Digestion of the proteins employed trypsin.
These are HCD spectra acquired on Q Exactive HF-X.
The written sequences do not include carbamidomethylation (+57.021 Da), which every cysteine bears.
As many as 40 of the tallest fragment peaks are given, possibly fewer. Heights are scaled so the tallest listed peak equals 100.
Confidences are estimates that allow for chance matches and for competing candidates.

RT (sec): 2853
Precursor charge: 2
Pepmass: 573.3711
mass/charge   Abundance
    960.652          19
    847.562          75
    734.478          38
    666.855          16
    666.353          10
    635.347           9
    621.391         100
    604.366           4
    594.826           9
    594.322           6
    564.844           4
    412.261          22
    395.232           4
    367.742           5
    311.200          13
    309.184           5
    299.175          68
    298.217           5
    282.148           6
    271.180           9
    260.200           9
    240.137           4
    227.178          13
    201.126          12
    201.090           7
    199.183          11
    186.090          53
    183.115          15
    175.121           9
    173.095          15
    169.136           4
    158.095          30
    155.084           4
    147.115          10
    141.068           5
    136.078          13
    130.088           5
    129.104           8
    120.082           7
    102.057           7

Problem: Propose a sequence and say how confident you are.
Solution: NAILLPHVIR
P(correct): 99%
Other possibilities: none found

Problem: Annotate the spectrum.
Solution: {"a2": 158.095, "y1": 175.121, "b2": 186.090, "IL-CO internal": 199.183, "IL internal": 227.178, "a3": 271.180, "b3-NH3": 282.148, "AIL internal": 298.217, "b3": 299.175, "y5²⁺": 311.200, "y6²⁺": 367.742, "b4-NH3": 395.232, "b4": 412.261, "y5-NH3": 604.366, "y5": 621.391, "y6": 734.478, "y7": 847.562, "y8": 960.652}

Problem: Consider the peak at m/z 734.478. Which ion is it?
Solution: Ion y6 is the peak at m/z 734.478: the last 6 residues (LPHVIR), charge 1+.

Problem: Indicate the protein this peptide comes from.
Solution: Aldehyde-alcohol dehydrogenase (adhE, A0AAW9JXB7, Carnobacterium maltaromaticum), residues 748 to 757.

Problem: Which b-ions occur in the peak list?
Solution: b2, b3 and b4.